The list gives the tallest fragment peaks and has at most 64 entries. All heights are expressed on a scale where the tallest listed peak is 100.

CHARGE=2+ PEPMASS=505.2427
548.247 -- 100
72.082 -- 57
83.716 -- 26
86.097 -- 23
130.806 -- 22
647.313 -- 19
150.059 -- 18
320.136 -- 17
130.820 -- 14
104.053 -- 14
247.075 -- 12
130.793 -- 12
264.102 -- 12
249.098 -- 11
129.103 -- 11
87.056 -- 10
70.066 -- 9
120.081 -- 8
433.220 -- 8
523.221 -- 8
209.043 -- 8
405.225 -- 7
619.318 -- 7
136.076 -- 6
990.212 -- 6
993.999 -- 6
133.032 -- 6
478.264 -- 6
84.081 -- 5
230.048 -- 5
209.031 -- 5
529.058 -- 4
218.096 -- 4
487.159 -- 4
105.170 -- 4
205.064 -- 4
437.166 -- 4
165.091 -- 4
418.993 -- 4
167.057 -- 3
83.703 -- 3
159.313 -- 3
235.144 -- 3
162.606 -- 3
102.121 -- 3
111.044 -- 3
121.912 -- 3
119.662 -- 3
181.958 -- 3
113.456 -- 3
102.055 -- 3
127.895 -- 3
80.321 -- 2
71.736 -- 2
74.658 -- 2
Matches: {"(pyro)-QHALDVVNM": "confident"}
Error: +1.0 ppm; Matched intensity: 57%; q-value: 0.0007; Protein: Tetratricopeptide repeat protein 7A (TTC7A, Q9ULT0); Measured neutral mass: 1008.471 Da
Assignments:
ion	m/z
y1	150.059
y2	264.102
b2	249.098
b3	320.136
b4	433.220
b5	548.247
b6	647.313
y2-17	247.075
a4	405.225
a6	619.318
imm(V)	72.082
imm(L/I)	86.097
imm(N)	87.056
imm(M)	104.053

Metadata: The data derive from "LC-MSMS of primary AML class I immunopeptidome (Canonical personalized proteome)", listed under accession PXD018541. Origin (species): Homo sapiens. A protease was not used on the sample before the peptides were measured. Which instrument? Q Exactive HF.